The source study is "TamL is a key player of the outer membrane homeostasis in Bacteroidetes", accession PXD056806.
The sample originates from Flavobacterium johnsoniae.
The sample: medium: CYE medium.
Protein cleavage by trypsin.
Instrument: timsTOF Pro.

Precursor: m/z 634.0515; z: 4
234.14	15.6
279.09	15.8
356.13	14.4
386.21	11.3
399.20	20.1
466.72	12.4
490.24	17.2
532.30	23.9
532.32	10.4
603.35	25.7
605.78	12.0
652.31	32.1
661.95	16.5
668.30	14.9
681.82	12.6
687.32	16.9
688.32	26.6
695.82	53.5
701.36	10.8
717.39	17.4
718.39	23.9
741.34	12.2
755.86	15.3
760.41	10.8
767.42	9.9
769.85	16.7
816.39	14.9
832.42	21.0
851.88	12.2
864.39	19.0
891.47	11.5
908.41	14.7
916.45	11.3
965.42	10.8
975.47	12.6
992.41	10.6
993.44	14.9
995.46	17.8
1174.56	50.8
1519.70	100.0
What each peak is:
b13-H2O+: 1519.70
b12++: 695.82
b10+: 1174.56
b11++: 652.31
y6+: 603.35
y7+ isotope: 718.39
y8+: 832.42
y9+: 995.46
y7+: 717.39
b12-NH3++: 687.32
y2+: 234.14
b15++: 908.41
b8++: 466.72
int ANLS: 386.21
b16++: 965.42
b17-NH3++: 992.41
y5+: 532.32
Best match: YSHGFRSPIEESFYDNAANLSK with an M+1 precursor
Probability correct: 0.90
Modified residues: none; Monoisotopic mass: 2531.1717 Da; Intensity explained: 56%; Bond coverage: 10 of 21; Measured neutral mass: 2532.177 Da (M+1 peak)